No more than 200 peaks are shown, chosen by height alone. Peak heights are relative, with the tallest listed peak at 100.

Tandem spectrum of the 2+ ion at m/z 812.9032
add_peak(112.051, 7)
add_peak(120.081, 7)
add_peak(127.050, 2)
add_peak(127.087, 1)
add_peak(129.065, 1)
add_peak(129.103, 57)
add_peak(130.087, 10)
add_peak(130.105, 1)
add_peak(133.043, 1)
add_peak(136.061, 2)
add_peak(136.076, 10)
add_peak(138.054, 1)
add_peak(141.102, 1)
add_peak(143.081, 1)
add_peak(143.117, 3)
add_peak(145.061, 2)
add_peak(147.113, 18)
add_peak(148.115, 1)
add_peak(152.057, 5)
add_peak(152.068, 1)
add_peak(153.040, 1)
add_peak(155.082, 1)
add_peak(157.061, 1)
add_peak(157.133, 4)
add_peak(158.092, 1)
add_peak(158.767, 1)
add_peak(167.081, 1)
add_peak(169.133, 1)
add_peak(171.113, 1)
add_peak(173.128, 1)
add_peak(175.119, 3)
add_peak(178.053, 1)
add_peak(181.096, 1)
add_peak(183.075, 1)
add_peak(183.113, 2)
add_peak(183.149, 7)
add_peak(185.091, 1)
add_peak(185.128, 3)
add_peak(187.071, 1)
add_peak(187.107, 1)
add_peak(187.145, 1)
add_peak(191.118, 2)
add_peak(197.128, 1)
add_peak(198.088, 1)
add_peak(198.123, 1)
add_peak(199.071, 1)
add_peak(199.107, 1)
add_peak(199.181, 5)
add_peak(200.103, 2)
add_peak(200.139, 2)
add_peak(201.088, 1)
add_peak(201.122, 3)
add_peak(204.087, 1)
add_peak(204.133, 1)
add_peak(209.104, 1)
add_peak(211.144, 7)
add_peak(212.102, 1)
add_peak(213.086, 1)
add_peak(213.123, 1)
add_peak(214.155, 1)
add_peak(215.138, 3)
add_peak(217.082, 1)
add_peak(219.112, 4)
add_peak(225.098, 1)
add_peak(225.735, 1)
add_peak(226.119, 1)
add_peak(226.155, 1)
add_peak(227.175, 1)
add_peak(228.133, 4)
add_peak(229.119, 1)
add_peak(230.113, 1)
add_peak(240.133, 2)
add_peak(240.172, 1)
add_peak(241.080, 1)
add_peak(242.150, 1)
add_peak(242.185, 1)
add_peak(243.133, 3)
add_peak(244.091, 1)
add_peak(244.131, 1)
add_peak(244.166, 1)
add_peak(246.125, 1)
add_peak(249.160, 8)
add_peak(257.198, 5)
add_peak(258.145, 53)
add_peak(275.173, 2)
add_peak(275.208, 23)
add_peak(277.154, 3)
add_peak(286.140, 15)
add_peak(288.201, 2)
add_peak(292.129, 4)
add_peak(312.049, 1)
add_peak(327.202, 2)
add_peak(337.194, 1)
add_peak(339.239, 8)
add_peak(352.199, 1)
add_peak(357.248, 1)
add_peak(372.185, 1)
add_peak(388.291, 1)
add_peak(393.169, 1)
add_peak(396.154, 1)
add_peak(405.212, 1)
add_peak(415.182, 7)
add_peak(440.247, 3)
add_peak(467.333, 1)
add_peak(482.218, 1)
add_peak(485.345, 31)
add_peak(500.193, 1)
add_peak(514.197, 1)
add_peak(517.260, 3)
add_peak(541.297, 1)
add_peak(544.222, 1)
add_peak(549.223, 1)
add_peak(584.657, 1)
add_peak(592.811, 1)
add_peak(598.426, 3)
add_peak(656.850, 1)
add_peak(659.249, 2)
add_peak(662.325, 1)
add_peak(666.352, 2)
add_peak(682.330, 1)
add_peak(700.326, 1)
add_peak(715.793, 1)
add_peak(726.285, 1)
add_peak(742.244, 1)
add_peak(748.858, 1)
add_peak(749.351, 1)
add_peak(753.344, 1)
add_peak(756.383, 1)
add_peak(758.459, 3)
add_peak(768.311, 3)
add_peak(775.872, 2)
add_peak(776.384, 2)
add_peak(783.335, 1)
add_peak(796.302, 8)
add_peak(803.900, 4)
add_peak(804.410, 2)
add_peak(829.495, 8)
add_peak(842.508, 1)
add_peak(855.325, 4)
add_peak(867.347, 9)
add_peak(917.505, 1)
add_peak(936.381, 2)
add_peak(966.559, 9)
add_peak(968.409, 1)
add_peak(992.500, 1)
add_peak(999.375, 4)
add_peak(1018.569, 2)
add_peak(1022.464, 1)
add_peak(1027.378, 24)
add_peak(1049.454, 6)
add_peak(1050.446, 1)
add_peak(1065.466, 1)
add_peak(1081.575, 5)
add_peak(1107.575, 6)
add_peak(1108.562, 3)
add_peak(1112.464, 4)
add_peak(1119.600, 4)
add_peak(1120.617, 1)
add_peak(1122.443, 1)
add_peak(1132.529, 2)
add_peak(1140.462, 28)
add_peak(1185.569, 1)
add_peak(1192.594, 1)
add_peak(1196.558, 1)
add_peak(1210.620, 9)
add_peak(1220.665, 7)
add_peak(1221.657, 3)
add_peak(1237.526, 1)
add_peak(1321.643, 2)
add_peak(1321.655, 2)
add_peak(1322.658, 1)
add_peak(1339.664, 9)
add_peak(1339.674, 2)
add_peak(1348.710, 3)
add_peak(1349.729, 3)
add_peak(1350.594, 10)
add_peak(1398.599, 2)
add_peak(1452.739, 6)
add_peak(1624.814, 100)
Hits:
  (+57.02)-DLEEDHAC(+57.02)IPIKK [80%]
  D(+57.02)LEEDHAC(+57.02)IPIKK [10%]
Organism: Mus musculus
Fragment annotation (best match): y1+ 147.11, y2+ 275.21, y3+ 388.29, y4+ 485.35, y5+ 598.43, y6+ 758.46, y7+ 829.50, y8+ 966.56, y9+ 1081.58, y9++ 541.30, y10+ 1210.62, y11+ 1339.66, y12+ 1452.74, b2+ 286.14, b3+ 415.18, b4+ 544.22, b5+ 659.25, b6+ 796.30, b7+ 867.35, b8+ 1027.38, b8++ 514.20, b9+ 1140.46, b10+ 1237.53, b11+ 1350.59, y1-H2O+ 129.10, y1-NH3+ 130.09, y2-H2O+ 257.20, y4-H2O+ 467.33, y11-H2O+ 1321.66, b9-H2O+ 1122.44, a1+ 145.06, a2+ 258.15, a6+ 768.31, a9+ 1112.46, parent-H2O++ 803.90, int(IP-CO) 183.15, int(HA) 209.10, int(IP) 211.14, int(LE-CO) 215.14, int(IK) 242.19, int(LE) 243.13, int(PIK) 339.24, int(HAC(+57.02)I) 482.22, C(cam) immonium 133.04, y1-H2O+ iso1 130.11, y1+ iso1 148.12, y11-H2O+ iso1 1322.66

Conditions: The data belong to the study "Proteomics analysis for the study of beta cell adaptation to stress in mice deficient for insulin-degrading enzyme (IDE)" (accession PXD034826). Source species: Mus musculus. Recorded for this sample: strain: NOD; material: pancreatic islets. Proteins were cut into peptides with trypsin. Spectra were acquired on timsTOF. Multiply charged fragments may be listed at their singly charged m/z, since the data were charge-deconvoluted.